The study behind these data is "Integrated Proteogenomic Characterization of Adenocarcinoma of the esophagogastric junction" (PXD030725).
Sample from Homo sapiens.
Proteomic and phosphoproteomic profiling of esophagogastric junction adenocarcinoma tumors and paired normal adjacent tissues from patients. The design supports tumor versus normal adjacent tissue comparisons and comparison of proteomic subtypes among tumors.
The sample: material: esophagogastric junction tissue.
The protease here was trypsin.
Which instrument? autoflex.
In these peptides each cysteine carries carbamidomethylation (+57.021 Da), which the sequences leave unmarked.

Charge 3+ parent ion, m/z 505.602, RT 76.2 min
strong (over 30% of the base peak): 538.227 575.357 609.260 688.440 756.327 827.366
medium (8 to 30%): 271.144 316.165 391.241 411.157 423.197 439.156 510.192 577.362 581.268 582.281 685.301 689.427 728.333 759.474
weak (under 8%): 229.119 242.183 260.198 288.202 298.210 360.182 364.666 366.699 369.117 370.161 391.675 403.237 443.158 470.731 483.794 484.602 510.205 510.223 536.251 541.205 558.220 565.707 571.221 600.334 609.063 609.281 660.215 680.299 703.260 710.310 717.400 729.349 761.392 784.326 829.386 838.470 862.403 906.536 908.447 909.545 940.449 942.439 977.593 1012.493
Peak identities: 260.198 (y2 +LK), 391.241 (y3 +M), 575.357 (y5 +AI), 688.440 (y6 +I), 759.474 (y7 +A), 906.536 (y8 +F), 977.593 (y9 +A), 439.156 (b4), 538.227 (b5 +V), 609.260 (b6 +A), 756.327 (b7 +F), 827.366 (b8 +A), 940.449 (b9 +I), 470.731 (b9^2), 581.268 (a6), 728.333 (a7), 298.210 (int. IAI), 423.197 (int. DHVA)
Best hit: ADDHVAFAIAIMLK
Confidence: 99%
Modified residues: none; Monoisotopic mass: 1513.7963 Da; Backbone bonds with an ion: 8 of 13; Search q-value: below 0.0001; Protein: Leiomodin-1 (LMOD1, P29536); Protein's organism: Homo sapiens; Measured neutral mass: 1513.784 Da